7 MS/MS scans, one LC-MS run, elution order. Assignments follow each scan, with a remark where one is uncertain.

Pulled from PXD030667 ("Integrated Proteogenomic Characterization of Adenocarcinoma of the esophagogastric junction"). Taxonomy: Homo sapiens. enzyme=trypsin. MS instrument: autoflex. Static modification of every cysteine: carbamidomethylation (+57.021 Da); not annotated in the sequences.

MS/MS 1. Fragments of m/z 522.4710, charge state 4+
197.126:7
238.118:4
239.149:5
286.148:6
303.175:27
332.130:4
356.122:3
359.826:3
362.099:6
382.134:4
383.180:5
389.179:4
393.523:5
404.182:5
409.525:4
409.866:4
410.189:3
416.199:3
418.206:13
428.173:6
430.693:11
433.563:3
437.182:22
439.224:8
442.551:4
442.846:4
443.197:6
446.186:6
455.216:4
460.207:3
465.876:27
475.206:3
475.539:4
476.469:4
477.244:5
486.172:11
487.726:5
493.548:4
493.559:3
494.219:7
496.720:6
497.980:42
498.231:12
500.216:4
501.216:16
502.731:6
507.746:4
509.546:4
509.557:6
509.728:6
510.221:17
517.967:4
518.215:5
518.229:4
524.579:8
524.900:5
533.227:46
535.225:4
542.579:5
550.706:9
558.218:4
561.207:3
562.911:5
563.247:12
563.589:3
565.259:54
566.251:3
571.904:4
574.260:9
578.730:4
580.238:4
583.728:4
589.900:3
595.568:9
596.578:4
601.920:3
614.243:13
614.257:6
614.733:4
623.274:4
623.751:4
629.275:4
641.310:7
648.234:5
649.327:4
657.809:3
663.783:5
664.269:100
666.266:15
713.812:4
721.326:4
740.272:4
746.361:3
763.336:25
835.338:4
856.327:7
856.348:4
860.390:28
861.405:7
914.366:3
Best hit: S[+79.9663]RSCREDQKPVMDDQR - 0.80 or SRS[+79.9663]CREDQKPVMDDQR - 0.15
Positional isomers that this scan does not fully resolve.
Matched peaks, taking the likeliest candidate: 197.13 (PV internal) | 286.15 (y2-NH3) | 303.18 (y2) | 362.10 (MDD internal) | 418.21 (y3) | 430.69 (y7++) | 437.18 (b7-H3PO4++) | 475.21 (b11+++) | 475.54 (b11+++ isotope) | 486.17 (b7++) | 497.98 (precursor-H3PO4++++) | 498.23 (precursor-H3PO4++++ isotope) | 501.22 (b8-H3PO4++) | 517.97 (precursor-H2O++++) | 518.22 (precursor-NH3++++) | 533.23 (y4) | 558.22 (PVMDD internal) | 561.21 (CRED internal) | 565.26 (b9-H3PO4++) | 595.57 (b14+++) | 614.26 (b9++) | 664.27 (y5) | 763.34 (y6) | 835.34 (b13++) | 856.33 (b6) | 860.39 (y7)

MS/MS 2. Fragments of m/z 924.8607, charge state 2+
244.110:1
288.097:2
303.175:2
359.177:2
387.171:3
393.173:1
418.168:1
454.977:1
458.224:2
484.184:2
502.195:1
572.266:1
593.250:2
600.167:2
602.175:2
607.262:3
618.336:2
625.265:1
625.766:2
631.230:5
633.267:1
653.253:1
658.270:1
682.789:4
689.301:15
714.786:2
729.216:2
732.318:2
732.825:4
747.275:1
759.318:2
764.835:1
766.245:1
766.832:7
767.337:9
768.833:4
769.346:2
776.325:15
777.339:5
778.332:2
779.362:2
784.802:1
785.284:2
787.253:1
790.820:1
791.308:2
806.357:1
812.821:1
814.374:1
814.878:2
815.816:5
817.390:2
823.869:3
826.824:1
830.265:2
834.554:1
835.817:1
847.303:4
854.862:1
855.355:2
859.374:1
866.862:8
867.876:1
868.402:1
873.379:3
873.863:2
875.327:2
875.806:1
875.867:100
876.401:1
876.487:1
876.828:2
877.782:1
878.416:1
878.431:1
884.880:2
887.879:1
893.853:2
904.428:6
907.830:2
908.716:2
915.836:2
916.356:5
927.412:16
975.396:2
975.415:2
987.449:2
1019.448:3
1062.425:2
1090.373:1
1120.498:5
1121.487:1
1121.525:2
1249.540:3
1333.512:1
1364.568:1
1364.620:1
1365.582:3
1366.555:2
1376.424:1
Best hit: SMS[+79.9663]VDETDKSPCEAGR - 0.98
Matched intensity: 60%
Matched peaks: 288.10 (b3-H3PO4) | 303.18 (y3) | 387.17 (b4-H3PO4) | 502.20 (b5-H3PO4) | 600.17 (b5) | 625.27 (y11++) | 625.77 (y11++ isotope) | 631.23 (b6-H3PO4) | 682.79 (y12++) | 689.30 (y6) | 729.22 (b6) | 732.32 (y13++) | 759.32 (y7-NH3) | 766.83 (y14-H3PO4++) | 767.34 (y14-H3PO4++ isotope) | 776.33 (y7) | 815.82 (y14++) | 830.27 (b7) | 847.30 (b8-H3PO4) | 875.87 (precursor-H3PO4++) | 904.43 (y8) | 915.84 (precursor-H2O++) | 916.36 (precursor-NH3++) | 975.42 (b9-H3PO4) | 1019.45 (y9) | 1062.43 (b10-H3PO4) | 1120.50 (y10) | 1249.54 (y11) | 1364.57 (y12)

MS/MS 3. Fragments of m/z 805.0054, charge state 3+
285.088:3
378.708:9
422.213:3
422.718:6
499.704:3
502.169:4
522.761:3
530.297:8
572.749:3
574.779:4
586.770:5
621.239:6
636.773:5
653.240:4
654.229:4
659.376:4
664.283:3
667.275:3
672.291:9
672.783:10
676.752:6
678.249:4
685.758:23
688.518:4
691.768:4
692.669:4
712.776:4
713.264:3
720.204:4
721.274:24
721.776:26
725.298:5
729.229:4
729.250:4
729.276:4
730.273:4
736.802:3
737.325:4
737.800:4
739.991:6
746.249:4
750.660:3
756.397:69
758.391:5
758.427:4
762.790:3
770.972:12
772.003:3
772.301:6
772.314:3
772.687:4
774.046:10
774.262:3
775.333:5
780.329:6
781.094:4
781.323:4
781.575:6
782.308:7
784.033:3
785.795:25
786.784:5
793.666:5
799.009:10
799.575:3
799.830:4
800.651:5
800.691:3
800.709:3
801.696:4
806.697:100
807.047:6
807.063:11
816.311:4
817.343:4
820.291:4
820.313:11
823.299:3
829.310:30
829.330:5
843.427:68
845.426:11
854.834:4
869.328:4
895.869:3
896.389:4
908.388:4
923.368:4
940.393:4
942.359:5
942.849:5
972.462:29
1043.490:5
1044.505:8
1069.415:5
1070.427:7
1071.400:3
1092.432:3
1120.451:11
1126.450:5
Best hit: T[+79.9663]LRESDSAEGDEAESPEQQVR - 0.55 or TLRES[+79.9663]DSAEGDEAESPEQQVR - 0.35
Positional isomers that this scan does not fully resolve.
Matched peaks, taking the likeliest candidate: 378.71 (y6++) | 422.21 (y7++) | 530.30 (y4) | 586.77 (y10++) | 621.24 (b11++) | 636.77 (b12-H3PO4++) | 664.28 (y12-NH3++) | 667.28 (b5) | 672.29 (b13-H3PO4++) | 676.75 (b12-H2O++) | 685.76 (b12++) | 712.78 (b13-NH3++) | 721.27 (b13++) | 721.78 (b13++ isotope) | 736.80 (b14-H3PO4++) | 737.33 (y13++) | 756.40 (y6) | 780.33 (b15-H3PO4++) | 782.31 (b6) | 785.80 (b14++) | 799.01 (precursor-H2O+++) | 820.31 (b15-H2O++) | 829.31 (b15++) | 843.43 (y7) | 869.33 (b7) | 908.39 (y17-H2O++) | 923.37 (b8-NH3) | 940.39 (b8) | 942.36 (b17++) | 972.46 (y8) | 1069.42 (b9) | 1070.43 (b19++) | 1126.45 (b10)

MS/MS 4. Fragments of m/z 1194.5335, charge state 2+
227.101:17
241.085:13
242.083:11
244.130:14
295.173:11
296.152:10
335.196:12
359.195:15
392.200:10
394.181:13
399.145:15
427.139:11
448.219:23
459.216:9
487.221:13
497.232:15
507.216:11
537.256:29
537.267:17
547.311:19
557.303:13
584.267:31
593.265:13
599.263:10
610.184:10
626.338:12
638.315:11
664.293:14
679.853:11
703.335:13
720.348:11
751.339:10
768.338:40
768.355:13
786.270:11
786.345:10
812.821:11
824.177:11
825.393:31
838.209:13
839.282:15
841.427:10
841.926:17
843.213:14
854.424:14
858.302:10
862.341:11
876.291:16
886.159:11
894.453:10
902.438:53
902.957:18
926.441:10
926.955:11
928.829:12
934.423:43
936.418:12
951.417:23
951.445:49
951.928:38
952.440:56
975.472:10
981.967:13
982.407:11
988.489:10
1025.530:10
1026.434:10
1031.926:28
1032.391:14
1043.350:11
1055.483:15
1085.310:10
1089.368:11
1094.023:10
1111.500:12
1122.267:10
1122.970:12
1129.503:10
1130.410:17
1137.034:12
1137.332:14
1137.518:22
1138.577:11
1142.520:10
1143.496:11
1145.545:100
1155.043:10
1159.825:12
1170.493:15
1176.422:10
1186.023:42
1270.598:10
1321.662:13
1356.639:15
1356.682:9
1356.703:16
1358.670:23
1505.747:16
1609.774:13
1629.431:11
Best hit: DKDQPPSPSPPPQS[+79.9663]EALSSTSR - 0.45 or DKDQPPSPS[+79.9663]PPPQSEALSSTSR - 0.35
Positional isomers that this scan does not fully resolve.
Matched peaks, taking the likeliest candidate: 227.10 (b2-NH3) | 244.13 (b2) | 359.20 (ALSS internal) | 487.22 (b4) | 537.27 (y5) | 584.27 (b5) | 664.29 (b6-NH3) | 751.34 (b7-NH3) | 768.36 (b7) | 902.44 (y18-H3PO4++) | 934.42 (b9-H2O) | 951.45 (y18++) | 952.44 (b9) | 1129.50 (b11-NH3) | 1137.03 (y21++) | 1145.55 (precursor-H3PO4++) | 1186.02 (precursor-NH3++) | 1609.77 (y16-H3PO4)

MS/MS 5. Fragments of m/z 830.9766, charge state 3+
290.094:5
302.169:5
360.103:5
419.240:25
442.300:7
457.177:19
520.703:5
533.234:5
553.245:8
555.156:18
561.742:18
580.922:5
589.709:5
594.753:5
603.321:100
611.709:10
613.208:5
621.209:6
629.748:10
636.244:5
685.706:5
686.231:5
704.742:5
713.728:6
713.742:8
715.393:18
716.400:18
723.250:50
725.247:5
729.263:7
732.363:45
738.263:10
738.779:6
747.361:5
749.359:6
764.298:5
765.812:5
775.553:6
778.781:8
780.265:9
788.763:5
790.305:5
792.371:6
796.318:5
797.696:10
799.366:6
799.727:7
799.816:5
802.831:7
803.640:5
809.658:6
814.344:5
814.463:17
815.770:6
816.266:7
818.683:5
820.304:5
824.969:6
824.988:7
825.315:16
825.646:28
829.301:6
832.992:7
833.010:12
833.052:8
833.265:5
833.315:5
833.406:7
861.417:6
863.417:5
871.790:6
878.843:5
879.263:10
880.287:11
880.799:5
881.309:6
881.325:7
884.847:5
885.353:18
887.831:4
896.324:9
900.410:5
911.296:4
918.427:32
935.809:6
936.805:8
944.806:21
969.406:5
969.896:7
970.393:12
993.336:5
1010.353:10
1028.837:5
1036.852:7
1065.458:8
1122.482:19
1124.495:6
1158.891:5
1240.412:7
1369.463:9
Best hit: HSSY[+79.9663]PAGTEDDEGM[+15.9949]GEEPSPFR - 0.55 or HS[+79.9663]SYPAGTEDDEGM[+15.9949]GEEPSPFR - 0.30 or HSS[+79.9663]YPAGTEDDEGM[+15.9949]GEEPSPFR - 0.15
Positional isomers that this scan does not fully resolve.
Matched peaks, taking the likeliest candidate: 302.17 (y5++) | 360.10 (EDD internal) | 419.24 (y3) | 533.23 (y9++) | 555.16 (b4) | 561.74 (y10++) | 603.32 (y5) | 611.71 (b11-H2O++) | 704.74 (b13-H2O++) | 713.74 (b13++) | 723.25 (b6) | 732.36 (y6) | 780.27 (b7) | 815.77 (b15++) | 816.27 (b15++ isotope) | 824.99 (precursor-H2O+++) | 825.32 (precursor-NH3+++) | 825.65 (precursor-NH3+++ isotope) | 861.42 (y7) | 880.29 (b16++) | 881.33 (b8) | 884.85 (y16++) | 900.41 (y8-H2O) | 918.43 (y8) | 935.81 (b17-H2O++) | 944.81 (b17++) | 993.34 (b18++) | 1010.35 (b9) | 1036.85 (b19++) | 1065.46 (y9) | 1122.48 (y10) | 1158.89 (b21++) | 1240.41 (b11) | 1369.46 (b12)

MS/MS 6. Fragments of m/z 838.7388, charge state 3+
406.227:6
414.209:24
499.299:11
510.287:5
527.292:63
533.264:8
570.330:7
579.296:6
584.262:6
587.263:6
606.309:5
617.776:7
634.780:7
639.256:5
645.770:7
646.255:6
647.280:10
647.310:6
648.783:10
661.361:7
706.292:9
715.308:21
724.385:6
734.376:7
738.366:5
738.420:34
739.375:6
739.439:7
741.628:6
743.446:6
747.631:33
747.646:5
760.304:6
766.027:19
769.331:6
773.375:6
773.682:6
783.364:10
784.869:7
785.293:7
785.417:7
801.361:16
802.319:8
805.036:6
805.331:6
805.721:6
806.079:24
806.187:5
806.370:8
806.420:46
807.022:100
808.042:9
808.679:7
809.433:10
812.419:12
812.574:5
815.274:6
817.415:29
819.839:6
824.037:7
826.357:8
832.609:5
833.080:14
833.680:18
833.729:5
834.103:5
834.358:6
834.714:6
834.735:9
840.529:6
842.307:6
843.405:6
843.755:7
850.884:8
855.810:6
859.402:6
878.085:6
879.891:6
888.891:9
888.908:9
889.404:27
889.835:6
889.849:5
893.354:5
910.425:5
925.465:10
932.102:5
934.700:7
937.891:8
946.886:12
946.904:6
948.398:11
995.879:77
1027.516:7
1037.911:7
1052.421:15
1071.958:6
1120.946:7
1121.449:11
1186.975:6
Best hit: KSPTM[+15.9949]EQAVQTAS[+79.9663]AHLPAPAAVGR - 0.50 or KSPTM[+15.9949]EQAVQT[+79.9663]ASAHLPAPAAVGR - 0.10
Positional isomers that this scan does not fully resolve.
Matched peaks, taking the likeliest candidate: 570.33 (y6) | 738.42 (y8) | 783.36 (b15-H3PO4++) | 801.36 (b7-NH3) | 806.08 (precursor-H3PO4+++) | 806.42 (precursor-H3PO4+++ isotope) | 817.42 (precursor-CH4SO+++) | 833.08 (precursor-NH3+++) | 879.89 (b16-H2O++) | 888.91 (b16++) | 889.40 (b8)

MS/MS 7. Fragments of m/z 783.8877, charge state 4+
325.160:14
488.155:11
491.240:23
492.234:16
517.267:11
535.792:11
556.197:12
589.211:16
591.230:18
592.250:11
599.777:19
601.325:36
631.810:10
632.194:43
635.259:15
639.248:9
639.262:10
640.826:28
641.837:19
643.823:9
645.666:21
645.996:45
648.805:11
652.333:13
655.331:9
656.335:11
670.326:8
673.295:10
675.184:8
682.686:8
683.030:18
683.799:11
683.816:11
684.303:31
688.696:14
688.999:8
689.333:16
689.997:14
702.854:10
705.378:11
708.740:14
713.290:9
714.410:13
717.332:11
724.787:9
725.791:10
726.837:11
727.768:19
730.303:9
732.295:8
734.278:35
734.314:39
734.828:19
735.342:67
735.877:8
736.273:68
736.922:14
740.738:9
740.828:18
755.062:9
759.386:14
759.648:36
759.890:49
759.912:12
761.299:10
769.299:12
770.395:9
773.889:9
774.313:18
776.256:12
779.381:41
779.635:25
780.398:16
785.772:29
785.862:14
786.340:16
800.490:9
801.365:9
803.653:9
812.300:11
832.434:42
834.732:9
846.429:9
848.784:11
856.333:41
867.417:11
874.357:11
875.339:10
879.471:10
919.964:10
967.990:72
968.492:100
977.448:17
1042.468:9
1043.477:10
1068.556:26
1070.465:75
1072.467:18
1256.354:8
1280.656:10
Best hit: [-17.0265]-QGRPS[+79.9663]PTSPVKPSSPASKPDGPAELPLTDR - 0.90
Matched intensity: 45%
Matched peaks: 325.16 (b3) | 491.24 (b5-H3PO4) | 589.21 (b5) | 599.78 (b11++) | 601.33 (y5) | 631.81 (y12-H2O++) | 640.83 (y12++) | 645.67 (y19+++) | 646.00 (y19+++ isotope) | 689.00 (b20+++) | 689.33 (b7-H3PO4) | 702.85 (y27++++) | 714.41 (y6) | 726.84 (b14-NH3++) | 735.34 (b14++) | 759.39 (precursor-H3PO4++++) | 769.30 (b7-H2O) | 770.40 (b16-H3PO4++) | 779.38 (precursor-H2O++++) | 779.64 (precursor-NH3++++) | 832.43 (y16++) | 848.78 (y25+++) | 856.33 (b8-H2O) | 874.36 (b8) | 967.99 (y19++) | 968.49 (y19++ isotope) | 1042.47 (a10) | 1043.48 (a10 isotope) | 1068.56 (y10) | 1070.47 (b10) | 1280.66 (y12)